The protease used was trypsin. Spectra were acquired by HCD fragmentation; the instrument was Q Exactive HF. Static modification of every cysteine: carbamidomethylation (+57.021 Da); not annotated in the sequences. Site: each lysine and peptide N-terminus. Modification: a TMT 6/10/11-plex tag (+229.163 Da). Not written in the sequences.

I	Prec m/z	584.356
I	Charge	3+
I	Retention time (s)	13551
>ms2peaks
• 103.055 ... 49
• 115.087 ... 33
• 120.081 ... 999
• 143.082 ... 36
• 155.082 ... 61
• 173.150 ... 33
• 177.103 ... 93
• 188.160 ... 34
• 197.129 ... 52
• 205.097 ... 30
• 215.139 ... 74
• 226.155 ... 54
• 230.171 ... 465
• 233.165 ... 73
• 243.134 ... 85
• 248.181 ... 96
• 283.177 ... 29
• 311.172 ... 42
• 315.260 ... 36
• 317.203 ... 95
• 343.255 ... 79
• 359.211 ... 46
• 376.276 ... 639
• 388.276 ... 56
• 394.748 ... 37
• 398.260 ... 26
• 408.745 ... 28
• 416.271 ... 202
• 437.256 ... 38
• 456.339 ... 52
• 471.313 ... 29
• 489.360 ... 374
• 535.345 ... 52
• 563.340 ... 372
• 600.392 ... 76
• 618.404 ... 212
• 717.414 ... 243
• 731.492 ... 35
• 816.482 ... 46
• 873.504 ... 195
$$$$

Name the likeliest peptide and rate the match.
SVFPGVGFLELK (0.99)

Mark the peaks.
120.081 -> immonium F, 155.082 -> internal PG, 177.103 -> internal GF-CO, 205.097 -> internal GF, 215.139 -> internal LE-CO, 230.171 -> cleaved tag, 243.134 -> internal LE, 311.172 -> internal PGVG, 317.203 -> b1+, 376.276 -> y1+, 388.276 -> a2+, 398.260 -> b2-H2O+, 416.271 -> b2+, 489.360 -> y2+, 535.345 -> a3+, 563.340 -> b3+, 600.392 -> y3-H2O+, 618.404 -> y3+, 717.414 -> b5+, 731.492 -> y4+, 816.482 -> b6+, 873.504 -> b7+

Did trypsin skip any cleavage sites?
The peptide contains none.

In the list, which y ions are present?
y1, y2, y3 and y4.

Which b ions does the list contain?
b1, b2, b3, b5, b6 and b7.

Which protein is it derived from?
Uncharacterized protein (EMIHUDRAFT_104191, R1ET20), residues 135 to 146.